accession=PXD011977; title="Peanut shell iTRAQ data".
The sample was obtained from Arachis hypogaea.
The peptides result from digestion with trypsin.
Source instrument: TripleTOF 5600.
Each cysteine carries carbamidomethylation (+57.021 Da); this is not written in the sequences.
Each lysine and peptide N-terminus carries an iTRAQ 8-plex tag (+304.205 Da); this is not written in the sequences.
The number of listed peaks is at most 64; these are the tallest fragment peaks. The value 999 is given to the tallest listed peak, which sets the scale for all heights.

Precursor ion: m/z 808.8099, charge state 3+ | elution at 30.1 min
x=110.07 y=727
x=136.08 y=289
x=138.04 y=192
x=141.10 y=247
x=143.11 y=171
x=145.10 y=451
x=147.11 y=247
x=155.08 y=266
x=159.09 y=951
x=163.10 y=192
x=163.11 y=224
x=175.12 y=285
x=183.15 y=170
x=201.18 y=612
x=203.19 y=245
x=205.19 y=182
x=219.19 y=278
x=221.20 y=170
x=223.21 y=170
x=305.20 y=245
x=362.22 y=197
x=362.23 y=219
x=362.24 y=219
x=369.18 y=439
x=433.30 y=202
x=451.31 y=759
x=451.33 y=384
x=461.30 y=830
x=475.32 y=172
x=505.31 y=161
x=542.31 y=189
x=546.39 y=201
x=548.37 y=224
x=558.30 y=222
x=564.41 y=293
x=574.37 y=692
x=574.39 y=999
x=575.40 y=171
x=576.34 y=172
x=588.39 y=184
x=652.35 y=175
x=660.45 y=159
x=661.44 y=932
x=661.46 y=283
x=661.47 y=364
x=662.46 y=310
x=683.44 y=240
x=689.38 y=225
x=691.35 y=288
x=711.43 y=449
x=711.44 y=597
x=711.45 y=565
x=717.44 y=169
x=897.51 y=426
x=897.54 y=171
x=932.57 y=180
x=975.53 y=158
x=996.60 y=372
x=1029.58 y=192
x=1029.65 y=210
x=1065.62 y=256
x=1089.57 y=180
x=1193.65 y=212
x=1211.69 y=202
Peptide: GVLHWVSQPSPGVDPLK 99%
Modified residues: only the fixed ones
Chemical formula: C98[13C]14H178N28[15N]2O29
Monoisotopic mass: 2423.3786 Da
Precursor error: +12.0 ppm
Share of listed intensity explained: 42%
Neutral mass: 2423.408 Da
Ions assigned: 110.07: imm. H | 159.09: imm. W | 362.23: b1+ | 369.18: int(PGVD) | 433.30: a2+ | 451.31: y1+ | 461.30: b2+ | 542.31: b7++ | 546.39: a3+ | 564.41: y2+ | 574.39: b3+ | 661.46: y3+ | 689.38: b10-H2O++ | 711.44: b4+ | 897.51: b5+ | 932.57: y6+ | 996.60: b6+ | 1065.62: b7-H2O+ | 1193.65: b8-H2O+ | 1211.69: b8+